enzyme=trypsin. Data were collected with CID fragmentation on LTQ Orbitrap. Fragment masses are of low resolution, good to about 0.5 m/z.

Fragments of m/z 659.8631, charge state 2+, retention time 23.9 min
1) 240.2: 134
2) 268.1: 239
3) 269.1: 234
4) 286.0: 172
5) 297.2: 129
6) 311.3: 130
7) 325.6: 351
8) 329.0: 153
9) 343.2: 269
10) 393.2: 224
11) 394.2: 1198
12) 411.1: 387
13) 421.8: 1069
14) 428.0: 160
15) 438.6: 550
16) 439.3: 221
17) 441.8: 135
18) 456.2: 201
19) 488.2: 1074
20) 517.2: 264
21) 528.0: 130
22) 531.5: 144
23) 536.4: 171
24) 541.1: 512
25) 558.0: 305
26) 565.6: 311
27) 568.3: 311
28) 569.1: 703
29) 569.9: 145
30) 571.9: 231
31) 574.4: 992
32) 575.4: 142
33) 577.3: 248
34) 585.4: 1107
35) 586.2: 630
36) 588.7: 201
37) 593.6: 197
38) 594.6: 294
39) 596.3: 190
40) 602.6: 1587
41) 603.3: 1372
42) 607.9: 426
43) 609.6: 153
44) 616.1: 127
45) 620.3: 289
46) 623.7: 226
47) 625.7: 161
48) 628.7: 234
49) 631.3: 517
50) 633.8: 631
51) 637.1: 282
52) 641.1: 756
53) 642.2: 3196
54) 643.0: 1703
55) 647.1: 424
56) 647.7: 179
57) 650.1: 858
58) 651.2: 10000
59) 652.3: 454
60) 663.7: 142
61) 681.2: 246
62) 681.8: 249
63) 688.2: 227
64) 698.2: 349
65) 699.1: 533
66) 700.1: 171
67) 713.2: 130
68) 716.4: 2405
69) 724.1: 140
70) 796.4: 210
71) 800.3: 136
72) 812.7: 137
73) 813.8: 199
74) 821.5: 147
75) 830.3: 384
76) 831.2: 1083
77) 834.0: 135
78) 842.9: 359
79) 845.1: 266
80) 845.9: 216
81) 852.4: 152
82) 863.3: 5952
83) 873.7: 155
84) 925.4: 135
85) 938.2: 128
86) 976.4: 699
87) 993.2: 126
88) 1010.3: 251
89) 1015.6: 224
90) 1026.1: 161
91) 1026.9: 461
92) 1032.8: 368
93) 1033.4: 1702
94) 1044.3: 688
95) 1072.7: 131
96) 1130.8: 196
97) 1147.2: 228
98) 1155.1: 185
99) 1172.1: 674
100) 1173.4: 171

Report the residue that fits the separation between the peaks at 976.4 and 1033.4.
The residue matching the gap of 57.0 is glycine (G), residue mass 57.0.

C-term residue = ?
K (lysine).

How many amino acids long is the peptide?
Residues: 12.

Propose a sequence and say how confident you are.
{"NGNGLFIDNVKK": "confident"}

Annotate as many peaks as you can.
b3-H2O = 268.1, b5 = 456.2, y4 = 488.2, y10²⁺ = 574.4, y11²⁺ = 602.6, y5 or b6 = 603.3, y6 or b7 = 716.4, b8 = 831.2, y7 = 863.3, y8 = 976.4, y9 = 1033.4, b10 = 1044.3

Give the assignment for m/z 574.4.
m/z 574.4 is y10²⁺: the last 10 residues (NGLFIDNVKK), charge 2+.

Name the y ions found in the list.
y4, y7, y8, y9, y10 and y11.